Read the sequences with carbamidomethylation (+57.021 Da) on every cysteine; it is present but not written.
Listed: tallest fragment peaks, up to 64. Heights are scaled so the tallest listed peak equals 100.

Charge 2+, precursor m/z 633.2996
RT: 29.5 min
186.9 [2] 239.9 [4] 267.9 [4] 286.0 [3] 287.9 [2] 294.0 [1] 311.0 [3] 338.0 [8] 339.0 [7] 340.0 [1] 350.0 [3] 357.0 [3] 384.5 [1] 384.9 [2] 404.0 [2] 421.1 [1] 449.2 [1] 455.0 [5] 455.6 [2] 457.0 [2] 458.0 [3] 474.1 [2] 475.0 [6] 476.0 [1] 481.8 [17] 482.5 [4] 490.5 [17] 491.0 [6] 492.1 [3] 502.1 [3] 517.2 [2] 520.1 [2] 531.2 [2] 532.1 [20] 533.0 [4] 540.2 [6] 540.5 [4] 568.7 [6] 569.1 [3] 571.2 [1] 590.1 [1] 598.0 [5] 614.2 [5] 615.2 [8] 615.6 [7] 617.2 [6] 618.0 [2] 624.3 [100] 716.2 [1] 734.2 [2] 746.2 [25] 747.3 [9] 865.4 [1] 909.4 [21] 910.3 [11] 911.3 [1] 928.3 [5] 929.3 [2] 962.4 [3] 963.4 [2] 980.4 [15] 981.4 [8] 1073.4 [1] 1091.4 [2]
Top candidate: EGVAYDVGHYR (prob. 99%)
Chemical formula: C56H80N16O18
Precursor mass error: +0.8 ppm
Share of listed intensity explained: 75%
Backbone bonds with an ion: 9 of 10
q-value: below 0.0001
Neutral mass: 1264.585 Da
Order not shown by the fragments: D6-V7
Annotated peaks:
* 267.9 = b3-H2O
* 286.0 = b3
* 338.0 = y2
* 357.0 = b4
* 458.0 = y3-NH3
* 475.0 = y3
* 476.0 = y3 isotope
* 481.8 = y8-H2O++
* 490.5 = y8++
* 502.1 = b5-H2O
* 520.1 = b5
* 531.2 = y9-H2O++
* 532.1 = y4
* 533.0 = y4 isotope
* 540.2 = y9++
* 568.7 = y10++
* 614.2 = y5-NH3
* 617.2 = b6-H2O
* 618.0 = b6-H2O isotope
* 624.3 = parent-H2O++
* 734.2 = b7
* 746.2 = y6
* 747.3 = y6 isotope
* 909.4 = y7
* 928.3 = b9
* 929.3 = b9 isotope
* 962.4 = y8-H2O
* 980.4 = y8
* 981.4 = y8 isotope
* 1091.4 = b10

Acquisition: The sample was taken from Rhizobium cf. leguminosarum. Sample details: material: whole cell lysate; treatment: sulfoquinovose. Digestion enzyme: trypsin. Mass spectrometer: LTQ Orbitrap Elite. Fragmentation method: CID. Fragment m/z values are accurate only to about 0.5.